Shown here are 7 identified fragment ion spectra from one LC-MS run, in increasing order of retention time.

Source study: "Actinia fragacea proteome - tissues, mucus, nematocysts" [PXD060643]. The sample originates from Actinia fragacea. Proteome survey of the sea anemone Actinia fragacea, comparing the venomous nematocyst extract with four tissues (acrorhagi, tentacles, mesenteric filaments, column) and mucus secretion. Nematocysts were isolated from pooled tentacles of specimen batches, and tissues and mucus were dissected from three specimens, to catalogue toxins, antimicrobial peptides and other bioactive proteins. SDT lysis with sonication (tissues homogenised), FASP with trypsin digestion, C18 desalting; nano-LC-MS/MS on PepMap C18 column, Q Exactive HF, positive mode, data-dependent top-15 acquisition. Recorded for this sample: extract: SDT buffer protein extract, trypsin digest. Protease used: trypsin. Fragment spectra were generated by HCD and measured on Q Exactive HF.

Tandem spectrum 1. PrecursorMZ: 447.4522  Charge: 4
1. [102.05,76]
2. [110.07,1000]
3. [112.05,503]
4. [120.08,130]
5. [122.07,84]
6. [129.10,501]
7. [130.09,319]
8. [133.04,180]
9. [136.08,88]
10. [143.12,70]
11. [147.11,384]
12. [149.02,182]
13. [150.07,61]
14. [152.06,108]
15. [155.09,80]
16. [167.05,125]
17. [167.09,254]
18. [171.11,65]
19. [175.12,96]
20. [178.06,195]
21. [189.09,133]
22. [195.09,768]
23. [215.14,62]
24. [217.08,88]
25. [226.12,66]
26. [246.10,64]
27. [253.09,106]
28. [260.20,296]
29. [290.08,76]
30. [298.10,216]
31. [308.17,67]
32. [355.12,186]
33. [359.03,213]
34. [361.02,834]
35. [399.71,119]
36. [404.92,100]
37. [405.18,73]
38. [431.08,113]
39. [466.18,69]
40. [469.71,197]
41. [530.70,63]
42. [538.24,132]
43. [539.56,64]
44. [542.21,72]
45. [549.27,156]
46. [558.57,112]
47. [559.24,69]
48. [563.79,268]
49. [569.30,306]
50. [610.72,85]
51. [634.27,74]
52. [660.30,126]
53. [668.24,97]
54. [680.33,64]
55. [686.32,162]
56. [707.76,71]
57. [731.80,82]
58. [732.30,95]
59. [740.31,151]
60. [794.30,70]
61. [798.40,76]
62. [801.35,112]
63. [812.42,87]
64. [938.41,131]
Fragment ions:
* 102.05 = imm E
* 110.07 = imm H
* 120.08 = imm F
* 129.10 = y1-H2O
* 130.09 = y1-NH3
* 133.04 = imm C(cam)
* 143.12 = a2
* 147.11 = y1
* 171.11 = b2
* 260.20 = y2
* 308.17 = b3
* 355.12 = internal GHC[Carbamidomethyl]
* 404.92 = y12^4
* 405.18 = y12^4 iso1
* 469.71 = y7^2
* 538.24 = y8^2
* 539.56 = y12^3
* 542.21 = internal HC[Carbamidomethyl]PF
* 549.27 = y4
* 558.57 = y13^3
* 634.27 = internal PFHHD
* 660.30 = y10^2
* 686.32 = y5
* 731.80 = y11-NH3^2
* 732.30 = y11-NH3^2 iso1
* 740.31 = y11^2
* 801.35 = y6
* 938.41 = y7
Best hit: IGHC[Carbamidomethyl]PFHHDHC[Carbamidomethyl]ELK
Match confidence: high
Modifications: carbamidomethylation on C4 and carbamidomethylation on C11
Formula: C77H111N25O21S2
Matched intensity: 46%
Protein: Uncharacterized protein LOC116290938 (LOC116290938, A0A6P8HMQ5)

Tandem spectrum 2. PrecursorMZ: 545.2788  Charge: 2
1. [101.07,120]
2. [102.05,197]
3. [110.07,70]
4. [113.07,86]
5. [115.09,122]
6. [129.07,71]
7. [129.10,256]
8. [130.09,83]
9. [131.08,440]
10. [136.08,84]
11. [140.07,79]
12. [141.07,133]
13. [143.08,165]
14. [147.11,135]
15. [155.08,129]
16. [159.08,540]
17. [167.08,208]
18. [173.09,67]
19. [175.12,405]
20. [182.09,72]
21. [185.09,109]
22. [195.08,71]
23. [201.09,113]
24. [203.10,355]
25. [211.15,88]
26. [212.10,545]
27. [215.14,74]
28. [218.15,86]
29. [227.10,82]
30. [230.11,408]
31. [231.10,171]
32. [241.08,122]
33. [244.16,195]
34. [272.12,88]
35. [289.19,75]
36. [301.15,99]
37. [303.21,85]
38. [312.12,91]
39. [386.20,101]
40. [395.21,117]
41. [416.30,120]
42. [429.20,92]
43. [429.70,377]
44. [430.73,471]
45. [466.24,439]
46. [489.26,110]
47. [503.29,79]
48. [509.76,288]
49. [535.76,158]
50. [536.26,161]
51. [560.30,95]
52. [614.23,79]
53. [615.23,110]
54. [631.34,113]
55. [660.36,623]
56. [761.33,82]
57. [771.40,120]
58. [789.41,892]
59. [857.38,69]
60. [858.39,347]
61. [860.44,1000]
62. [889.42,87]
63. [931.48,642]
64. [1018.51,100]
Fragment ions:
* 102.05 = imm E
* 115.09 = internal AA-CO
* 131.08 = a2
* 141.07 = b2-H2O
* 143.08 = internal AA
* 159.08 = b2
* 173.09 = internal AE-CO
* 175.12 = y1
* 201.09 = internal AE
* 212.10 = b3-H2O
* 230.11 = b3
* 272.12 = internal AAE
* 301.15 = b4
* 303.21 = y2
* 386.20 = y6-H2O^2
* 395.21 = y6^2
* 416.30 = y3
* 430.73 = y7^2
* 466.24 = y8^2
* 509.76 = y9^2
* 660.36 = y5
* 771.40 = y6-H2O
* 789.41 = y6
* 860.44 = y7
* 931.48 = y8
* 1018.51 = y9
Best hit: ASAAEDELKR
Match confidence: high
Modifications: none
Formula: C44H76N14O18
Matched intensity: 63%
Protein: Tropomyosin-like (LOC116303629, A0A6P8IPS3)
Probable co-eluting peptide: QAEEAAAEAAK (2+), giving y1 147.11, y2 218.15, y3 289.19, y5 489.26, y6 560.30, y7 631.34, y9 889.42

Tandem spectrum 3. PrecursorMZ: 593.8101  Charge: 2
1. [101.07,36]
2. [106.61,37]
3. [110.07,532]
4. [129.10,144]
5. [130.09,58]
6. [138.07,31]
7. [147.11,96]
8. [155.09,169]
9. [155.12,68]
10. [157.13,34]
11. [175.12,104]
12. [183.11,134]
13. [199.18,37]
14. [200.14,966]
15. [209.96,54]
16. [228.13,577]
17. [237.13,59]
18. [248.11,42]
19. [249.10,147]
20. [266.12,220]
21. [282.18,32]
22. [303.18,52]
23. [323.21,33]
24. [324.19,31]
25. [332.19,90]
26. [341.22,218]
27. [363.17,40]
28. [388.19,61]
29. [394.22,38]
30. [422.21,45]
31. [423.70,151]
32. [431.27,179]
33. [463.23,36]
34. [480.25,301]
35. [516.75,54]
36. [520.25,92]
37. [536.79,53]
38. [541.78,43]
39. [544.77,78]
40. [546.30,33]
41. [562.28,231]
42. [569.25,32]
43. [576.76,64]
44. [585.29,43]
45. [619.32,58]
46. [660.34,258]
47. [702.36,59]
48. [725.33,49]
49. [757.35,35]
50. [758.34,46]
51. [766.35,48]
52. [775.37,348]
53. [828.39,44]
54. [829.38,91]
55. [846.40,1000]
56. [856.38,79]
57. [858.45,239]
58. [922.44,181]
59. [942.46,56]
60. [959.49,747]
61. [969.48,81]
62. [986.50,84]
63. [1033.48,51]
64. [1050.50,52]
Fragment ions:
* 101.07 = imm Q
* 175.12 = y1
* 200.14 = a2
* 228.13 = b2
* 303.18 = y2
* 323.21 = b3-H2O
* 324.19 = b3-NH3
* 341.22 = b3
* 388.19 = y6^2
* 423.70 = y7^2
* 431.27 = y3
* 480.25 = y8^2
* 536.79 = y9^2
* 546.30 = y4
* 660.34 = y5
* 757.35 = y6-H2O
* 758.34 = y6-NH3
* 775.37 = y6
* 828.39 = y7-H2O
* 829.38 = y7-NH3
* 846.40 = y7
* 942.46 = y8-NH3
* 959.49 = y8
Best hit: NLLADNDKQR
Match confidence: high
Modifications: none
Formula: C48H83N17O18
Matched intensity: 59%
Protein: Major antigen-like (LOC116302485, A0A6P8ILG1)

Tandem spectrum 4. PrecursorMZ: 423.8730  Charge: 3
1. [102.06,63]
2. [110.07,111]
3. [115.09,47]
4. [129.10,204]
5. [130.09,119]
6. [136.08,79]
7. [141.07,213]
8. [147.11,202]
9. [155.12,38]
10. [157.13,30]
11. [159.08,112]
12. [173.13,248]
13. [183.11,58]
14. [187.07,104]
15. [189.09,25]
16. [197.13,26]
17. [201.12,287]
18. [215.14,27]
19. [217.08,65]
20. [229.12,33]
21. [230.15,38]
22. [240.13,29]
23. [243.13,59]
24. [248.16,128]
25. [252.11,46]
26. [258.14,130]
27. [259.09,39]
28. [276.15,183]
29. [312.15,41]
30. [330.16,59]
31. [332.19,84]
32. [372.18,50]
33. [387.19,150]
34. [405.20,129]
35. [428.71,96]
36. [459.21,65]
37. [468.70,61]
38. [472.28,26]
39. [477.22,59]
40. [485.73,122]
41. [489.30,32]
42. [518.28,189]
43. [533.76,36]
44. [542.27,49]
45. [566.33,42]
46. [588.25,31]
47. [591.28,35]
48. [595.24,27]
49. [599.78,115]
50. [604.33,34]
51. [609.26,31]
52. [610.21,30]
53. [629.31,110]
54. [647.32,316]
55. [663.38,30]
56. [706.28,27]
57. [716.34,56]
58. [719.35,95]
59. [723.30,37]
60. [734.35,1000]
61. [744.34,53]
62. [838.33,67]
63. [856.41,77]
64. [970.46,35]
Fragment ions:
* 110.07 = imm H
* 129.10 = y1-H2O
* 130.09 = y1-NH3
* 147.11 = y1
* 159.08 = a2
* 187.07 = b2
* 230.15 = y2-H2O
* 248.16 = y2
* 428.71 = y7^2
* 472.28 = y4-NH3
* 477.22 = y8-NH3^2
* 485.73 = y8^2
* 489.30 = y4
* 533.76 = y9-NH3^2
* 542.27 = y9^2
* 591.28 = y10-NH3^2
* 599.78 = y10^2
* 604.33 = y5
* 719.35 = y6
* 856.41 = y7
* 970.46 = y8
Best hit: ADINHDDQLTK
Match confidence: high
Modifications: none
Formula: C52H84N16O21
Matched intensity: 29%
Protein: Reticulocalbin-3 (LOC116296008, A0A6P8HWS6)

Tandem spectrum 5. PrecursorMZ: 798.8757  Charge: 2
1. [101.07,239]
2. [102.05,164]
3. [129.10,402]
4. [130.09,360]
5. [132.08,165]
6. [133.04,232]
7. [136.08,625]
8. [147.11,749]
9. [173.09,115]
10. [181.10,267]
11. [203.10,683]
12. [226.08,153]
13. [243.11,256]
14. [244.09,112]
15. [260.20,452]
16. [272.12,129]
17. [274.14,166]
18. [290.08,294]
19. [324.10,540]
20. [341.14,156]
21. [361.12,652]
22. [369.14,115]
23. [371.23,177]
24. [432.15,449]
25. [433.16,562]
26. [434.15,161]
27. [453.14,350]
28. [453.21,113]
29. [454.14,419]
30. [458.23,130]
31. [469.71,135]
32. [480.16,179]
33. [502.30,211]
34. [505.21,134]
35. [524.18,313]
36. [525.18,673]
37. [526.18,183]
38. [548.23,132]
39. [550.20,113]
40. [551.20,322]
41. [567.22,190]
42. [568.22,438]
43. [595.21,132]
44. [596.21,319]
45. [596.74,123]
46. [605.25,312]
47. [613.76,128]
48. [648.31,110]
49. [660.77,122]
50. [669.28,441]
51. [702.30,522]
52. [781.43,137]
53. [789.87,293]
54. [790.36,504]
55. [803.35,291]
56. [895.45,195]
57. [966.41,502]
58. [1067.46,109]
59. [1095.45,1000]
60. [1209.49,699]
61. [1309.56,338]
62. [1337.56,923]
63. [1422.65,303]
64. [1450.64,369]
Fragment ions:
* 101.07 = imm Q
* 102.05 = imm E
* 129.10 = y1-H2O
* 130.09 = y1-NH3
* 136.08 = imm Y
* 147.11 = y1
* 173.09 = b2
* 226.08 = internal EN-H2O
* 243.11 = internal NQ
* 244.09 = internal EN
* 260.20 = y2
* 274.14 = a3
* 371.23 = y3-NH3
* 502.30 = y4
* 548.23 = b9^2
* 596.74 = b10-NH3^2
* 605.25 = b10^2
* 648.31 = y10^2
* 660.77 = b11-NH3^2
* 669.28 = b11^2
* 702.30 = b6
* 789.87 = prec-H2O^2
* 790.36 = prec-NH3^2
* 803.35 = b7
* 895.45 = y7
* 966.41 = b8
* 1067.46 = a9
* 1095.45 = b9
* 1209.49 = b10
* 1309.56 = a11
* 1337.56 = b11
* 1422.65 = a12
* 1450.64 = b12
Best hit: ATEREDTYENQIK
Match confidence: high
Modifications: none
Formula: C66H105N19O27
Matched intensity: 57%
Protein: Tropomyosin-like (LOC116303629, A0A6P8IPS3)

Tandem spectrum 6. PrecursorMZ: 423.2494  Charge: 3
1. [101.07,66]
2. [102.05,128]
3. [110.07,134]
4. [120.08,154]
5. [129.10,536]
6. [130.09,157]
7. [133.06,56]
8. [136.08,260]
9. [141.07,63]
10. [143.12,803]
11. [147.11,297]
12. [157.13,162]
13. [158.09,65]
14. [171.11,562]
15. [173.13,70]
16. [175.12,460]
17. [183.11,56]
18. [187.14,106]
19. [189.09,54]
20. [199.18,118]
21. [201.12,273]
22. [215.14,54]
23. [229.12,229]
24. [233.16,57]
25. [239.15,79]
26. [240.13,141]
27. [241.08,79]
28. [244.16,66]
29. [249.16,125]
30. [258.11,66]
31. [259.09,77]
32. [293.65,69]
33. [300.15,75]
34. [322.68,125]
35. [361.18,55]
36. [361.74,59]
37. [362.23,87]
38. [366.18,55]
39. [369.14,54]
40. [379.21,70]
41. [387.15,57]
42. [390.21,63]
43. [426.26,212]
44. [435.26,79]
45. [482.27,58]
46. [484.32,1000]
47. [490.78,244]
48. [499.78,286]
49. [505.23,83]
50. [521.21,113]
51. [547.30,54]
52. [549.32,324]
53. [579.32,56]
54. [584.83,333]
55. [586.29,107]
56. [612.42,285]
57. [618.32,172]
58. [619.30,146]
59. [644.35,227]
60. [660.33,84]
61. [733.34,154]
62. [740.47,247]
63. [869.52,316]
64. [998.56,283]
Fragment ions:
* 101.07 = imm Q
* 102.05 = imm E
* 143.12 = a2
* 158.09 = y1-NH3
* 171.11 = b2
* 175.12 = y1
* 201.12 = internal VE-CO
* 229.12 = internal VE
* 241.08 = internal EE-H2O
* 258.11 = internal EQ
* 259.09 = internal EE
* 300.15 = internal AVE
* 362.23 = y6-NH3^2
* 369.14 = internal EEQ-H2O
* 387.15 = internal EEQ
* 426.26 = y7-H2O^2
* 435.26 = y7^2
* 484.32 = y4
* 490.78 = b9^2
* 499.78 = y8^2
* 549.32 = y9^2
* 584.83 = y10^2
* 612.42 = y5
* 740.47 = y6
* 869.52 = y7
* 998.56 = y8
Best hit: VAVEEQKPVIR
Match confidence: high
Modifications: none
Formula: C56H98N16O17
Matched intensity: 60%
Protein: Uncharacterized protein LOC116306924 isoform X3 (LOC116306924, A0A6P8J0F4)

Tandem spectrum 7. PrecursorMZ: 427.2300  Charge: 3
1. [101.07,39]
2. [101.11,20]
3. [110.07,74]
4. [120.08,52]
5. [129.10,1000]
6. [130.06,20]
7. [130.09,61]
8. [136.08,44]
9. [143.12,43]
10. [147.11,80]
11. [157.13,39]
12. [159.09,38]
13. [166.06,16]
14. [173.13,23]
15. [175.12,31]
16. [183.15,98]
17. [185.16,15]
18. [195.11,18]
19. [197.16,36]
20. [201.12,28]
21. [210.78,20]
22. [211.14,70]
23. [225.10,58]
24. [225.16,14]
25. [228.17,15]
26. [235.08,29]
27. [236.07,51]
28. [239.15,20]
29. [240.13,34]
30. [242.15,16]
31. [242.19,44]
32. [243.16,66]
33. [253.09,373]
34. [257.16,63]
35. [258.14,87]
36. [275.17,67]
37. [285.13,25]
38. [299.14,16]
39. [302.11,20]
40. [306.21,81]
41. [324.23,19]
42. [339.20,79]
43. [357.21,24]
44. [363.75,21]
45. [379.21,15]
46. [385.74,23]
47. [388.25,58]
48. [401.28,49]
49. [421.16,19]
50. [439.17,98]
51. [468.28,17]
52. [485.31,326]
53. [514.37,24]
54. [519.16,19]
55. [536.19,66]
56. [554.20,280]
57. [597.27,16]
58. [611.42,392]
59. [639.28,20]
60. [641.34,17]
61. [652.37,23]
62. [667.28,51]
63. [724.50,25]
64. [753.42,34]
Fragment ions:
* 101.07 = imm Q
* 101.11 = imm K
* 110.07 = imm H
* 129.10 = y1-H2O
* 130.09 = y1-NH3
* 147.11 = y1
* 159.09 = imm W
* 183.15 = internal PL-CO
* 211.14 = internal PL
* 225.10 = a2
* 235.08 = b2-H2O
* 242.15 = internal LQ
* 243.16 = y4^2
* 253.09 = b2
* 257.16 = y2-H2O
* 258.14 = y2-NH3
* 275.17 = y2
* 302.11 = internal WD
* 339.20 = internal PLQ
* 357.21 = internal DLK
* 363.75 = y6^2
* 388.25 = y3
* 421.16 = b3-H2O
* 439.17 = b3
* 468.28 = y4-NH3
* 485.31 = y4
* 536.19 = b4-H2O
* 554.20 = b4
* 639.28 = a5
* 667.28 = b5
Best hit: DHWDLKPLQK
Match confidence: high
Modifications: none
Formula: C59H90N16O16
Matched intensity: 71%
Protein: Aspartyl aminopeptidase (LOC116295452, A0A6P8HRV8)
Probable co-eluting peptide: KIPIIIR (2+), giving y1 175.12, b2 242.19, y3 401.28, y4 514.37, y5 611.42, y6 724.50